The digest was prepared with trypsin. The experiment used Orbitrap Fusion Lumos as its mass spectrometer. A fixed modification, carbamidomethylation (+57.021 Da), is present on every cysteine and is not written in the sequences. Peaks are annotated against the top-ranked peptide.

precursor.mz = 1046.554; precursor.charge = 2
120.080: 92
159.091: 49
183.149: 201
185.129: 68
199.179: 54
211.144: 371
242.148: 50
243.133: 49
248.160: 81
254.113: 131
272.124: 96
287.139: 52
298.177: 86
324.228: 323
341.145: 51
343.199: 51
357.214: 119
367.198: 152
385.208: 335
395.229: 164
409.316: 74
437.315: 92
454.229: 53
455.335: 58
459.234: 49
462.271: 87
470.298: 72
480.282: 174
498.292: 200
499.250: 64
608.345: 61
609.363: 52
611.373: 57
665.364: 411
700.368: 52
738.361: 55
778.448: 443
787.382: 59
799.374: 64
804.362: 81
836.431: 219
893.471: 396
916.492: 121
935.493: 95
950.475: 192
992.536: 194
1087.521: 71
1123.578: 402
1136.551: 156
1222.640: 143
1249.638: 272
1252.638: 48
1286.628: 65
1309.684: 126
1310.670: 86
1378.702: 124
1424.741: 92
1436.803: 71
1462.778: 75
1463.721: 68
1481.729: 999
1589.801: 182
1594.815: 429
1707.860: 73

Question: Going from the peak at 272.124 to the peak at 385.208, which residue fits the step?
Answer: The two peaks differ by 113.084; this matches leucine or isoleucine (L/I), residue mass 113.084.

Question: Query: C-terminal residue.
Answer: Lysine, written K.

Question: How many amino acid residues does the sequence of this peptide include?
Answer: 20 residues.

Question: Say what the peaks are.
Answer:
m/z 248.160: y2 +TK
m/z 395.229: y3 +F
m/z 608.345: y5 +NV
m/z 665.364: y6 +G
m/z 778.448: y7 +I
m/z 893.471: y8 +D
m/z 992.536: y9 +V
m/z 1123.578: y10 +M
m/z 1222.640: y11 +V
m/z 1309.684: y12 +S
m/z 1481.729: y14 +GD
m/z 1594.815: y15 +I
m/z 272.124: b3 +SSP
m/z 385.208: b4 +L
m/z 498.292: b5 +L
m/z 611.373: b6 +I
m/z 1463.721: y14-H2O
m/z 254.113: b3-H2O
m/z 367.198: b4-H2O
m/z 480.282: b5-H2O
m/z 357.214: a4
m/z 470.298: a5
m/z 183.149: internal PL-CO
m/z 211.144: internal PL
m/z 298.177: internal SPL
m/z 324.228: internal PLL
m/z 437.315: internal PLLI
m/z 609.363: internal PLLIGD
m/z 120.080: imm(F)

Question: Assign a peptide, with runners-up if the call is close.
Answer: SSPLLIGDSVMVDIGNVFTK
Est. probability: 0.99

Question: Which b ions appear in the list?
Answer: b3, b4, b5 and b6.